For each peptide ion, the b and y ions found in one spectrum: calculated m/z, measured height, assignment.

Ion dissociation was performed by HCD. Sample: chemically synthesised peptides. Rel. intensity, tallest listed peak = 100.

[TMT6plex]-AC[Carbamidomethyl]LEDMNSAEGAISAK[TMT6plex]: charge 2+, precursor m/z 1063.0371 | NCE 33
301.21 30 b1
376.28 62 y1
447.31 38 y2
461.24 33 b2
534.34 85 y3
574.32 26 b3
647.43 29 y4
703.36 37 b4
718.47 11 y5
775.49 43 y6
818.39 100 b5
904.53 20 y7
949.43 22 b6
975.57 19 y8
1150.51 14 b8
1176.64 10 y10
1221.54 7 b9
1307.68 24 y11
1350.59 13 b10
1407.61 4 b11
1422.71 10 y12
1478.65 11 b12
1551.75 3 y13
1591.73 5 b13

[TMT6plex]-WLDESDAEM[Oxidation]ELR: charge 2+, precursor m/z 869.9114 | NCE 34
175.12 66 y1
288.20 81 y2
416.25 82 b1
417.25 19 y3
529.33 35 b2
564.28 8 y4
644.36 100 b3
764.36 28 y6
773.40 25 b4
860.44 15 b5
966.42 6 y8
975.46 83 b6
1046.50 26 b7
1095.46 13 y9
1175.54 39 b8
1323.57 13 y11
1451.62 6 b10

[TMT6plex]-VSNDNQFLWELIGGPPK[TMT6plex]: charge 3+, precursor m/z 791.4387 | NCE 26
237.17 1 y2^2
285.69 39 y3^2
314.21 2 y4^2
376.28 14 y1
399.26 4 y6^2
455.80 2 y7^2
473.33 10 y2
570.38 77 y3
627.40 57 y4
645.34 2 b4
684.42 100 y5
759.38 2 b5
797.51 24 y6
887.44 15 b6
910.59 9 y7
1034.51 25 b7
1039.63 4 y8
1147.59 69 b8
1225.71 2 y9
1333.67 8 b9
1462.72 7 b10
1575.80 5 b11
1802.93 2 b14

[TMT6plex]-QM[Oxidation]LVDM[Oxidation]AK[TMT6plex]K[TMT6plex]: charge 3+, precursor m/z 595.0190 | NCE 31
358.23 20 b1
367.27 5 y2^2
376.28 15 y1
402.79 10 y3^2
476.31 100 y4^2
505.26 5 b2
533.82 5 y5^2
583.35 5 y6^2
618.35 5 b3
639.90 5 y7^2
713.41 15 y8^2
832.44 50 b5